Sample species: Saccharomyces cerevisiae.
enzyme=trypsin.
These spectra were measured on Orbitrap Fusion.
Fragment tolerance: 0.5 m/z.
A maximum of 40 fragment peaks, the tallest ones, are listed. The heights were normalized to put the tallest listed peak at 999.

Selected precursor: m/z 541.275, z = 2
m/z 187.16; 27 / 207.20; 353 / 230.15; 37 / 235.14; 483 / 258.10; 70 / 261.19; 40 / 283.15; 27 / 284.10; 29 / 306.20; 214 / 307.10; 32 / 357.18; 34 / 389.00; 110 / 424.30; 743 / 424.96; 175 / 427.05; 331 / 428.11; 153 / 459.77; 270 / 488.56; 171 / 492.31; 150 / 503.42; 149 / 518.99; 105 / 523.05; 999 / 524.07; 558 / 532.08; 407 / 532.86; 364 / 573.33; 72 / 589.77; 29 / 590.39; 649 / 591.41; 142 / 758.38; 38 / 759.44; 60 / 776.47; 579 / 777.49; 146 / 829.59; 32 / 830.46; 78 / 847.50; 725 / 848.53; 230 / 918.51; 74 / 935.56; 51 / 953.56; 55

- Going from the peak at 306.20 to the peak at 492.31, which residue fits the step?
  Spacing 186.11 -> tryptophan (W), residue mass 186.08.

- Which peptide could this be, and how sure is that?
  YAAWSNNKK
P(correct): 99%

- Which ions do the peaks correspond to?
  y4 = 503.42; y5 = 590.39; y6 = 776.47; y6^2 = 389.00; y7 = 847.50; y7^2 = 424.30; y8^2 = 459.77; b2 = 235.14; b3 = 306.20; b4 = 492.31; b8 = 935.56; y5-17 = 573.33; y6-18 = 758.38; y6-17 = 759.44; y7-18 = 829.59; y7-17 = 830.46; a2 = 207.20; p-18^2 = 532.08; y5 iso1 = 591.41; y6 iso1 = 777.49; y7 iso1 = 848.53